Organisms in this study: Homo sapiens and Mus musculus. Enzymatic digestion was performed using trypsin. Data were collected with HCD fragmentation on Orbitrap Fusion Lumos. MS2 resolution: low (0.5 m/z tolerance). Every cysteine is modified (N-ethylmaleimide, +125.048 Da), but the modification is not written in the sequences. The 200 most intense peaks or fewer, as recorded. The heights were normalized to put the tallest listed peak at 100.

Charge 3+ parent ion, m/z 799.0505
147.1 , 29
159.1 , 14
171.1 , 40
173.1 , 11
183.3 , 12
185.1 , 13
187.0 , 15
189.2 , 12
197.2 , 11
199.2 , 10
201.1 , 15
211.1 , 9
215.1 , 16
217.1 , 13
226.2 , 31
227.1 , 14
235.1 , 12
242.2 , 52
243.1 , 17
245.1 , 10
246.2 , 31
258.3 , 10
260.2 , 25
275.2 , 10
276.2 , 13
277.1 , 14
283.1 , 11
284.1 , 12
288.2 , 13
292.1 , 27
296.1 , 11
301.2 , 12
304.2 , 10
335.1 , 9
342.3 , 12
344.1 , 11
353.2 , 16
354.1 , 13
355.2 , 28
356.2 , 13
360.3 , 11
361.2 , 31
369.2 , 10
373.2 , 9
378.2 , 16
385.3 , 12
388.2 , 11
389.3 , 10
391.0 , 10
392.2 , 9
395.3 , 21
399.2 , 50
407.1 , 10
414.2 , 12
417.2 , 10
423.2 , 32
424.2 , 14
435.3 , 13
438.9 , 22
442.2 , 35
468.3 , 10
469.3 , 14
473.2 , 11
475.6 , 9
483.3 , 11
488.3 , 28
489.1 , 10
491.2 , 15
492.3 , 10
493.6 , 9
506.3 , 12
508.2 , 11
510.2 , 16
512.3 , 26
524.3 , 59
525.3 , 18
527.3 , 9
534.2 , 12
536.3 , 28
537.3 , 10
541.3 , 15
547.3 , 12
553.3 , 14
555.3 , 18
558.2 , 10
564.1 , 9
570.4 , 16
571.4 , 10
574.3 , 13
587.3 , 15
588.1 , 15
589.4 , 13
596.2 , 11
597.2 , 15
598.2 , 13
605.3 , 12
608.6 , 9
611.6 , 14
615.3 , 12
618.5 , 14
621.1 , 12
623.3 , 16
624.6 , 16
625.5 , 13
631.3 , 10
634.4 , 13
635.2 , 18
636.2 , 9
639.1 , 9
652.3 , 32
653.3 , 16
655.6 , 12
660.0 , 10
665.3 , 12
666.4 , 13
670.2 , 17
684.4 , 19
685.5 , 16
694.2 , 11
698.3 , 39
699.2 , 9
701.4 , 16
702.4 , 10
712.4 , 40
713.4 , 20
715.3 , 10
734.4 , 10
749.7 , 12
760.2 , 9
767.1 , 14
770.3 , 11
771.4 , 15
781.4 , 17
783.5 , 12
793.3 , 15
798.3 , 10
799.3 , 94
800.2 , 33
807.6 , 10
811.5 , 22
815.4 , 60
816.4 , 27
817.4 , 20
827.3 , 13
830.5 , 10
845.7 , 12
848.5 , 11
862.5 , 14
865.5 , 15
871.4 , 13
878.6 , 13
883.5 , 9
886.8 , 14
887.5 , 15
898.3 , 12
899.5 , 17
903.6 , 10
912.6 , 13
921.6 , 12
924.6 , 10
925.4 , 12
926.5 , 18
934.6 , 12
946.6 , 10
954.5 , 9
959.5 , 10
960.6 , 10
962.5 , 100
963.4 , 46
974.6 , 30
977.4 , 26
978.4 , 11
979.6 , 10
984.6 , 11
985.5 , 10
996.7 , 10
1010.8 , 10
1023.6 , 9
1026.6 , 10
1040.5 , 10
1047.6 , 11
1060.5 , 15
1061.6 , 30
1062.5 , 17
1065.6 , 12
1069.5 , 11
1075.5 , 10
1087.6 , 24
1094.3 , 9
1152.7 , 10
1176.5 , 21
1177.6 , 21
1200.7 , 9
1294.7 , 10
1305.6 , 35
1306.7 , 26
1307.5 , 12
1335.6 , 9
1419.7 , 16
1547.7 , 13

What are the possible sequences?
STAYLSPQELEDVFYQYDVK
Estimated probability: 0.99

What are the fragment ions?
147.1 y1
171.1 b2-H2O
242.2 b3-H2O
246.2 y2
260.2 b3
361.2 y3
423.2 b4
506.3 y4-H2O
524.3 y4
525.3 y4 M+1
536.3 b5
537.3 b5 M+1
605.3 b6-H2O
623.3 b6
634.4 y5-H2O
652.3 y5
815.4 y6
816.4 y6 M+1
848.5 b8
959.5 b9-H2O
962.5 y7
963.4 y7 M+1
977.4 b9
978.4 b9 M+1
1061.6 y8
1062.5 y8 M+1
1075.5 b18(2+)
1176.5 y9
1305.6 y10
1306.7 y10 M+1
1547.7 y12

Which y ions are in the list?
y1, y2, y3, y4, y5, y6, y7, y8, y9, y10 and y12.